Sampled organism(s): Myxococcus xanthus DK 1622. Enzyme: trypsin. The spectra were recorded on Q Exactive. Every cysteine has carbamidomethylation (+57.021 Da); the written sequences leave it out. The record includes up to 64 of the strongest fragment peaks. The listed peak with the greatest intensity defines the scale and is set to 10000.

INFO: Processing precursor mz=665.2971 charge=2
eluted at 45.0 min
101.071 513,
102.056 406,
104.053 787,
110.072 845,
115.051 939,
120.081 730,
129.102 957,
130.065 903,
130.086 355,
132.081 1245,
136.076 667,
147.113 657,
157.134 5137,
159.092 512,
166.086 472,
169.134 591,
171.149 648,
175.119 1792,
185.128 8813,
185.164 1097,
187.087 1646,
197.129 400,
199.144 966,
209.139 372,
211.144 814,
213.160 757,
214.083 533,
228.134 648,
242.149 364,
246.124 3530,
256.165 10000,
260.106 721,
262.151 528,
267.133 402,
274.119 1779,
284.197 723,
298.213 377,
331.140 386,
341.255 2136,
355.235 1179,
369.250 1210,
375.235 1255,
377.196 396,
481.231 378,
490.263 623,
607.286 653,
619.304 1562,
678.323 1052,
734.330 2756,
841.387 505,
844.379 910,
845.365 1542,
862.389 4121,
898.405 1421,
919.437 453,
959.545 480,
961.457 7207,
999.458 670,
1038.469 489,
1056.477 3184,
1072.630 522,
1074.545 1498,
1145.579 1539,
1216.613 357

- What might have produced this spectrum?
  SWGTGYATEMAR
Probability correct: 0.99
Also possible: none in contention

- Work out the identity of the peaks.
  * 102.056 = imm(E)
* 104.053 = imm(M)
* 136.076 = imm(Y)
* 159.092 = imm(W)
* 175.119 = y1+
* 246.124 = a2+
* 274.119 = b2+
* 331.140 = b3+
* 377.196 = y3+
* 607.286 = y5+
* 678.323 = y6+
* 841.387 = y7+
* 898.405 = y8+
* 999.458 = y9+
* 1038.469 = y10-H2O+
* 1056.477 = y10+
Likely co-fragmented peptide: LAAIVQDEDLSR [z=2] - b2+ 185.128, b3+ 256.165, y2+ 262.151, b4+ 369.250, y3+ 375.235, y4+ 490.263, y5+ 619.304, y6+ 734.330, y7+ 862.389, y8+ 961.457, y9+ 1074.545, y10+ 1145.579, y11+ 1216.613